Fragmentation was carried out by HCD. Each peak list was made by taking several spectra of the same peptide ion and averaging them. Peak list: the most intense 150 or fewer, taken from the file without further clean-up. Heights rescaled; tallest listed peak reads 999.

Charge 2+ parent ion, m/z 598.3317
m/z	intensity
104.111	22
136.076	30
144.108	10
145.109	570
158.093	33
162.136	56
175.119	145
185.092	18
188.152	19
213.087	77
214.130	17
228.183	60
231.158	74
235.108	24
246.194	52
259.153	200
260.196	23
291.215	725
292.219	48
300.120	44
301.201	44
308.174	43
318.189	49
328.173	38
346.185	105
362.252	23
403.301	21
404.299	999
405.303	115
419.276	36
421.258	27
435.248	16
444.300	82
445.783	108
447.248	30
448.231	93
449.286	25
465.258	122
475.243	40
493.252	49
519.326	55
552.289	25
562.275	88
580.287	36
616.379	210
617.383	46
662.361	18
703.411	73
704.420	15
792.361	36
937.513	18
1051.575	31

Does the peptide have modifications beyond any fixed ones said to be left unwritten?
Yes, as follows: an iTRAQ 4-plex tag on the N-terminus and an iTRAQ 4-plex tag on K8.

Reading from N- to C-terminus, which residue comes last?
That is lysine (K).

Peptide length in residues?
The peptide has 8 residues.

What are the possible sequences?
[+144.1021]-NSFSPDLK[+144.1021], probability 99%

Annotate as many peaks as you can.
whole tag 145.109, int(SP) 185.092, int(PD) 213.087, a1 231.158, int(SF) 235.108, b1 259.153, y1 291.215, y1 13C 292.219, int(SPD) 300.120, a2 318.189, b2-H2O 328.173, b2 346.185, y2 404.299, y2 13C 405.303, a3 465.258, b3-H2O 475.243, b3 493.252, y3 519.326, a4 552.289, b4-H2O 562.275, b4 580.287, y4 616.379, y4 13C 617.383, y5 703.411, y5 13C 704.420, b6 792.361, y7 937.513

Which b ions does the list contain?
b1, b2, b3, b4 and b6.

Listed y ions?
y1, y2, y3, y4, y5 and y7.

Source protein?
29 kDa ribonucleoprotein, chloroplastic (CP29A, Q43349), residues 93 to 100.